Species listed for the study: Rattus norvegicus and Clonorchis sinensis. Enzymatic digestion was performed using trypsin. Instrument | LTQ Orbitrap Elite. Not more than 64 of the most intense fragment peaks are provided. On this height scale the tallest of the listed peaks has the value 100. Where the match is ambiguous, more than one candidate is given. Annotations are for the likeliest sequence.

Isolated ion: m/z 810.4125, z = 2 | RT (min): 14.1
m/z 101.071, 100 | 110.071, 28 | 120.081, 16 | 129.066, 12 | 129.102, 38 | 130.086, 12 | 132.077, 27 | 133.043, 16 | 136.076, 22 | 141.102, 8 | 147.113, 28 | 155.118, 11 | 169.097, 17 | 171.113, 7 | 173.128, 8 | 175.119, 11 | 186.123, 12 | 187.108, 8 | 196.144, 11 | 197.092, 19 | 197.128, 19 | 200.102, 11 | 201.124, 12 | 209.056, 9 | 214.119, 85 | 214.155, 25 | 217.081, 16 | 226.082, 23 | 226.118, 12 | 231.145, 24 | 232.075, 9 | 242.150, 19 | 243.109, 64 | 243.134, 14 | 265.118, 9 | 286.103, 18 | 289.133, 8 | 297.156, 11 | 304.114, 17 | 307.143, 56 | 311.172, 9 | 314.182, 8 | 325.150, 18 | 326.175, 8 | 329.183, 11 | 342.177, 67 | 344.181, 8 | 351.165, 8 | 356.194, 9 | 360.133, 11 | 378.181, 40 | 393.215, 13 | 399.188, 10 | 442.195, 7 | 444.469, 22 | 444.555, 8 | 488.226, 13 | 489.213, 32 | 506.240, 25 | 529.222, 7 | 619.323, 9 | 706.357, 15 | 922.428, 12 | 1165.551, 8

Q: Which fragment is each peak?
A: imm. Q (101.071), y1-18 (129.102), y1-17 (130.086), imm. C(cam) (133.043), y1 (147.113), a2 (186.123), b2-17 (197.092), b2 (214.119), internal-SES-18 (286.103), y2-18 (289.133), internal-SES (304.114), y2 (307.143), internal-SIQ-18 (311.172), a3 (314.182), b3-17 (325.150), internal-SIQ (329.183), b3 (342.177), internal-NQI (356.194), internal-QAC(cam) (360.133), y3 (378.181), y4-18 (488.226), y4-17 (489.213), y4 (506.240), y5 (619.323), y6 (706.357), y8 (922.428), y11 (1165.551)

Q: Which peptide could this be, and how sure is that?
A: {"VNQIGSVSESIQAC(cam)K": "99%"}

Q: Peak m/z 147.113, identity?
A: m/z 147.113 is identified as y1, representing the last residue (K), charge 1+.

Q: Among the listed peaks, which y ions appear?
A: y1, y2, y3, y4, y5, y6, y8 and y11.

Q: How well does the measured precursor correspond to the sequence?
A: Error +7.4 ppm vs. calculated m/z 810.4065.

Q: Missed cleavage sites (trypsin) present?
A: No missed cleavages.